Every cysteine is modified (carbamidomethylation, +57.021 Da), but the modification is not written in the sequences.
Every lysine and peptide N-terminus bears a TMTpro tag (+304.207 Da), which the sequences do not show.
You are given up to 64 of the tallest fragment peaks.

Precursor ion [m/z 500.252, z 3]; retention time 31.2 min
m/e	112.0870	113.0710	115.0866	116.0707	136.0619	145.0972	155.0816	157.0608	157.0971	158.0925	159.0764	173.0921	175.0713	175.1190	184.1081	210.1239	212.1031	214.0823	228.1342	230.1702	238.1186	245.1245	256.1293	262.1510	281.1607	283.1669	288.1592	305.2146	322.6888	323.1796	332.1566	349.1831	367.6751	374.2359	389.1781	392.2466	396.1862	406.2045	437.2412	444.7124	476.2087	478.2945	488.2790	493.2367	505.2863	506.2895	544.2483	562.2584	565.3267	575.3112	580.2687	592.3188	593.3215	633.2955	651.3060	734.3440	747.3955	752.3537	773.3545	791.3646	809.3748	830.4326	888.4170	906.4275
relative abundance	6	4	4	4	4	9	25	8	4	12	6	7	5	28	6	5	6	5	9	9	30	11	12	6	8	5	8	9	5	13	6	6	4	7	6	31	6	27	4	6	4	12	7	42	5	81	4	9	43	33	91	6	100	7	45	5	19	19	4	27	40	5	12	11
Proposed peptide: SNSPGTASSGSSR
Probability: 0.99
Not ruled out: none close
Modified residues: only the fixed ones; Chemical formula: C52[13C]7H100N18[15N]2O25; Theoretical neutral mass: 1497.7344 Da; Explained intensity: 87%; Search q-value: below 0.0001; From protein: Zinc finger C2HC domain-containing protein 1A (ZC2HC1A, Q96GY0); Measured neutral mass: 1497.734 Da; Stretches of unproven order: none
Fragment annotation: y1 175.1190, y2 262.1510, y3 349.1831, y4 406.2045, y5 493.2367, y6 580.2687, y7 651.3060, y8 752.3537, y9 809.3748, y10 906.4275, b1 392.2466, b2 506.2895, b3 593.3215, b5 747.3955, y1-NH3 158.0925, y2-NH3 245.1245, y3-NH3 332.1566, y4-NH3 389.1781, y5-NH3 476.2087, y5-H2O(2+) 238.1186, y6-H2O 562.2584, y7-H2O 633.2955, y8-H2O 734.3440, y8-H2O(2+) 367.6751, y9-H2O 791.3646, y9-H2O(2+) 396.1862, y10-H2O 888.4170, y10-H2O(2+) 444.7124, b2-H2O 488.2790, b3-H2O 575.3112, b6-H2O 830.4326, a2 478.2945, a3 565.3267, TA-CO internal 145.0972, PG internal 155.0816, SS-H2O internal 157.0608, GT internal 159.0764, TA internal 173.0921, SS internal 175.0713, PGT internal 256.1293, imm(R-NH3) 112.0870, cleaved tag 305.2146

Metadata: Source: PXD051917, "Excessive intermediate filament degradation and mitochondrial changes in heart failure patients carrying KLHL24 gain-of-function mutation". In terms of species, the sample is from Homo sapiens. For digestion, trypsin was used. Mass spectrometer Orbitrap Exploris 480, fragmentation HCD.